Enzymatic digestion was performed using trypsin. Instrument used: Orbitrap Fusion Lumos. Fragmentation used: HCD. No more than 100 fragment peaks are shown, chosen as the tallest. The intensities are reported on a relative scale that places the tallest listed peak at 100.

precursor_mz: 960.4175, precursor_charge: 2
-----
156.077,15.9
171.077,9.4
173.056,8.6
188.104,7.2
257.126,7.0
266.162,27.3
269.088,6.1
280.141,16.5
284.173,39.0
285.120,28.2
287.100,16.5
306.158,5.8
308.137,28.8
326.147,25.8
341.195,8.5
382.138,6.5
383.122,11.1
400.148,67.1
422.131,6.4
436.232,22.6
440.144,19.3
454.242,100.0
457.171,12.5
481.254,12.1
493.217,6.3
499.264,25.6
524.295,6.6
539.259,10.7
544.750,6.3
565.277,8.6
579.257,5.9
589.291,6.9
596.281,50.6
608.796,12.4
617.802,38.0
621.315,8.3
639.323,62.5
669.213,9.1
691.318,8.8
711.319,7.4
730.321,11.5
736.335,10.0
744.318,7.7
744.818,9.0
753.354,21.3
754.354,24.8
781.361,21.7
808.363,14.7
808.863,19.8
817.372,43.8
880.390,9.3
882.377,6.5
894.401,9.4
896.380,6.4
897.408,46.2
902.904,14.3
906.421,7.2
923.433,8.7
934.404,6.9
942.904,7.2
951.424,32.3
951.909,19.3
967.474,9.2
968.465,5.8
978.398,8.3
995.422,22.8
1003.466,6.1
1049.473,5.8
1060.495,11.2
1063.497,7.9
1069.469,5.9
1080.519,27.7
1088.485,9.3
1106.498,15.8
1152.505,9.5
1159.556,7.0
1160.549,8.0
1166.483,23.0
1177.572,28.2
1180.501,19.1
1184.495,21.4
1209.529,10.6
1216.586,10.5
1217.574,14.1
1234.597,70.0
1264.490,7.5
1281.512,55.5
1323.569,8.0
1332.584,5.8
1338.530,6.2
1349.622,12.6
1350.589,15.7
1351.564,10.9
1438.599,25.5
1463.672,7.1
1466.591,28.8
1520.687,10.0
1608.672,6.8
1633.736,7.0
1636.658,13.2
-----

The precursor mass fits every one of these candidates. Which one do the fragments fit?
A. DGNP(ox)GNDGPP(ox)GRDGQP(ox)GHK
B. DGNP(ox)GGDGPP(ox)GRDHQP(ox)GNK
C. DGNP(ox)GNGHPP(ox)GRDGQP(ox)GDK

Answer: A, DGNP(ox)GNDGPP(ox)GRDGQP(ox)GHK. How many b and y ions does each candidate match? 26 for A, 12 for B and 11 for C.

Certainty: good
Peak annotations:
| m/z | ion |
|---|---|
| 171.077 | P(ox)G internal |
| 173.056 | b2 |
| 266.162 | y2-H2O |
| 269.088 | b3-H2O |
| 284.173 | y2 |
| 285.120 | GNP(ox) internal |
| 287.100 | b3 |
| 308.137 | P(ox)GH internal |
| 341.195 | y3 |
| 382.138 | b4-H2O |
| 383.122 | b4-NH3 |
| 400.148 | b4 |
| 436.232 | y4-H2O |
| 440.144 | b5-NH3 |
| 454.242 | y4 |
| 457.171 | b5 |
| 539.259 | PP(ox)GRD internal |
| 565.277 | y5-NH3 |
| 589.291 | y11^2+ |
| 596.281 | PP(ox)GRDG internal |
| 608.796 | y12-H2O^2+ |
| 617.802 | y12^2+ |
| 639.323 | y6 |
| 669.213 | b7-NH3 |
| 736.335 | y7-H2O |
| 754.354 | y7 |
| 808.363 | y16-H2O^2+ |
| 808.863 | y16-NH3^2+ |
| 817.372 | y16^2+ |
| 902.904 | y18^2+ |
| 951.909 | precursor-NH3^2+ |
| 967.474 | y9 |
| 1063.497 | y10-NH3 |
| 1080.519 | y10 |
| 1159.556 | y11-H2O |
| 1160.549 | y11-NH3 |
| 1166.483 | b12 |
| 1177.572 | y11 |
| 1216.586 | y12-H2O |
| 1217.574 | y12-NH3 |
| 1234.597 | y12 |
| 1264.490 | b13-NH3 |
| 1281.512 | b13 |
| 1338.530 | b14 |
| 1349.622 | y13 |
| 1438.599 | a15 |
| 1463.672 | y14 |
| 1466.591 | b15 |
| 1520.687 | y15 |
| 1608.672 | a17 |
| 1633.736 | y16 |
| 1636.658 | b17 |